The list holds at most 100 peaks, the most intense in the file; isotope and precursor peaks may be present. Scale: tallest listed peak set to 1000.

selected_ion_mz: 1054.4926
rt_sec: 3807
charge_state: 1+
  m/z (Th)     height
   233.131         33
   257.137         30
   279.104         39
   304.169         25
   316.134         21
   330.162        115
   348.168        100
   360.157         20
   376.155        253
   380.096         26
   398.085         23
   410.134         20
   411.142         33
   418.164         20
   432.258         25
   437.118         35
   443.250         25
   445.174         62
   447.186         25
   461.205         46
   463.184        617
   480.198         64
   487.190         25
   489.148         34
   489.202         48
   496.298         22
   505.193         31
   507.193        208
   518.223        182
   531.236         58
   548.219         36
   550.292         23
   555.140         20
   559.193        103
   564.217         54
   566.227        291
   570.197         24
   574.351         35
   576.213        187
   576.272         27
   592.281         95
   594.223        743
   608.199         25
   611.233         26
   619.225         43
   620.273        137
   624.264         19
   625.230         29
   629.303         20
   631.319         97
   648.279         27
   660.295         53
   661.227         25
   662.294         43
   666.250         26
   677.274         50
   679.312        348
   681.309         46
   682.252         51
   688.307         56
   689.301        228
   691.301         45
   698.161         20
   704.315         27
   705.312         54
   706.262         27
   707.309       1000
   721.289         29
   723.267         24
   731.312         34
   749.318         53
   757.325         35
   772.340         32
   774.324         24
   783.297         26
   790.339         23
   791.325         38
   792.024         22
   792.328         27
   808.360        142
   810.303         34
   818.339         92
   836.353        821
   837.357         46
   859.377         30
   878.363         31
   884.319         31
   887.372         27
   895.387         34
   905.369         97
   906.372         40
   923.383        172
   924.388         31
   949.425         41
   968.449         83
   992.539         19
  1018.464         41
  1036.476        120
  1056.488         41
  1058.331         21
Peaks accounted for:
463.184  b4
594.223  b5
707.309  b6
836.353  b7
923.383  b8
330.162  y3-H2O
443.250  y4-H2O
445.174  b4-H2O
576.213  b5-H2O
689.301  b6-H2O
818.339  b7-H2O
905.369  b8-H2O
566.227  a5
679.312  a6
808.360  a7
895.387  a8
1036.476  precursor-H2O
360.157  DML internal
376.155  PYD internal
410.134  YDM internal
461.205  MLES internal
489.202  DMLE internal
507.193  PYDM internal
620.273  PYDML internal
749.318  PYDMLE internal
837.357  b7+i
906.372  b8-H2O+i
924.388  b8+i
Top candidate: SPYDMLESI (fairly confident); or SPDYMLESI (doubtful)
The order of two neighbouring residues is in doubt.
Chemical formula: C46H71N9O17S; Calculated mass: 1053.4689 Da; Precursor error: +15.6 ppm; Explained intensity: 68%; Neutral mass: 1053.485 Da

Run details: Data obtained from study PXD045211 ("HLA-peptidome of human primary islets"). Species: Homo sapiens. The sample: material: pancreatic islets; clinical group: non-diabetic donor; treatment: none (untreated); extract: HLA class I-bound peptides (W6/32 immunoprecipitation). A protease was not used on the sample before the peptides were measured. Recorded on timsTOF SCP.